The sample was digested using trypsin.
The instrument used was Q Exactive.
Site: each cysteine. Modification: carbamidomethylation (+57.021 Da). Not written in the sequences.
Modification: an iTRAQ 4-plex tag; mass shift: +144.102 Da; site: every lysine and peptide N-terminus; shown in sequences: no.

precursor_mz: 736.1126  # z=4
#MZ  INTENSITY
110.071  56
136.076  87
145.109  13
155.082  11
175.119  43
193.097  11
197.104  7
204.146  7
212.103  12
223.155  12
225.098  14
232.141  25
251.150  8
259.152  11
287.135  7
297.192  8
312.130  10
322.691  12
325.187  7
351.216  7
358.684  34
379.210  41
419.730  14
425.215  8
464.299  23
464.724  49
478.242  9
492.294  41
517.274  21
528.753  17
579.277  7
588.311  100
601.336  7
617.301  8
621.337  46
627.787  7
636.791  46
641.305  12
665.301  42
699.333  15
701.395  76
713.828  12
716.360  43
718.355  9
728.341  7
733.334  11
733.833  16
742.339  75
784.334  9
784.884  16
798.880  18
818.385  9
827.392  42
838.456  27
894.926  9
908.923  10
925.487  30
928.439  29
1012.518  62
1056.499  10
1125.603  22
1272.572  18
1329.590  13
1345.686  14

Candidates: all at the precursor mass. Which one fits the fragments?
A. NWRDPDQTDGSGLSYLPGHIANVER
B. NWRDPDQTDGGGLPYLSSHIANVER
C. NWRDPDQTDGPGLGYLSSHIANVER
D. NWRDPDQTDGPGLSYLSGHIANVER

Choice C (NWRDPDQTDGPGLGYLSSHIANVER). Series b and y, matched ions: 19 for A, 24 for B, 28 for C and 23 for D.

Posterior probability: 0.99
Matched peaks: immonium H 110.071 | immonium Y 136.076 | cleaved tag 145.109 | GP internal 155.082 | y1+ 175.119 | SH-CO internal 197.104 | GPG internal 212.103 | HI-CO internal 223.155 | SH internal 225.098 | HI internal 251.150 | b1+ 259.152 | y2-NH3+ 287.135 | SSH internal 312.130 | GPGL internal 325.187 | b4++ 358.684 | y7++ 419.730 | LSSH internal 425.215 | b6++ 464.724 | y4+ 517.274 | b7++ 528.753 | b8++ 579.277 | y5+ 588.311 | b3+ 601.336 | b9-H2O++ 627.787 | b9++ 636.791 | b10++ 665.301 | b4-NH3+ 699.333 | y6+ 701.395 | b11++ 713.828 | b4+ 716.360 | b12-H2O++ 733.334 | b12-H2O++ M+1 733.833 | b12++ 742.339 | b13++ 798.880 | b14-H2O++ 818.385 | b14++ 827.392 | y7+ 838.456 | b15++ 908.923 | y8+ 925.487 | b6+ 928.439 | y9+ 1012.518 | b7+ 1056.499 | y10+ 1125.603 | b9+ 1272.572 | b10+ 1329.590 | y12+ 1345.686